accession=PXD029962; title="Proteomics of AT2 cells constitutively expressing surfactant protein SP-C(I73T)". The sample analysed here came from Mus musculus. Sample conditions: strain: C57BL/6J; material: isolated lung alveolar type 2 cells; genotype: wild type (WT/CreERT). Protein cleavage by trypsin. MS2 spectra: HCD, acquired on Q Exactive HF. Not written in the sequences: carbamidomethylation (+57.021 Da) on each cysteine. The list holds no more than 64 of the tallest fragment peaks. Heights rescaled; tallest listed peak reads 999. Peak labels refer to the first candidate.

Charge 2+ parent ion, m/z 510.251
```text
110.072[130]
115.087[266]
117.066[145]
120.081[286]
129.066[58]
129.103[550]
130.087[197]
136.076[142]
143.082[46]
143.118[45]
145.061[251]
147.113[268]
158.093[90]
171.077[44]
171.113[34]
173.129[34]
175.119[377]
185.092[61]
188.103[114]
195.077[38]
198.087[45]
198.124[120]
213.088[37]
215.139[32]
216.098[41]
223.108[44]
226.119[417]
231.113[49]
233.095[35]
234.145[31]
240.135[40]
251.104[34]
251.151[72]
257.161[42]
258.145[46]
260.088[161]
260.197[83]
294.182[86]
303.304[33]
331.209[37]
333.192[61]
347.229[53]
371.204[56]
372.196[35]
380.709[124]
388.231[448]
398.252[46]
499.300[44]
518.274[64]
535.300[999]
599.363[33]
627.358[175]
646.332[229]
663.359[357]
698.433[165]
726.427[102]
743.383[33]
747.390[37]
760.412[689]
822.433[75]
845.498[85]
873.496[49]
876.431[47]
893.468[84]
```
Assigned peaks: 117.066 is a2, 120.081 is imm F, 145.061 is b2, 158.093 is y1-NH3, 175.119 is y1, 185.092 is int. DP-CO, 198.124 is int. PQ-CO, 213.088 is int. DP, 226.119 is int. PQ, 257.161 is y2-NH3, 260.088 is b3, 331.209 is y3, 371.204 is y4-NH3, 372.196 is y7-NH3++, 380.709 is y7++, 388.231 is y4, 518.274 is y5-NH3, 535.300 is y5, 646.332 is y6-NH3, 663.359 is y6, 743.383 is y7-NH3, 760.412 is y7
Best match: SGDPQFGGVR
Confidence: 0.99
Alternative assignments: none close
Modifications: none; Calculated mass: 1018.4832 Da; Backbone bonds with an ion: 7 of 9; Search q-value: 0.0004; Protein: Oxygen-regulated protein 1 (Rp1, P56716); Residues whose order the peaks leave open: S1-G2, G8-V9
Probable co-eluting peptide: RLQTQVFK (2+), giving 147.113 is y1, 294.182 is y2, 398.252 is b3, 499.300 is b4, 627.358 is b5, 726.427 is b6, 873.496 is b7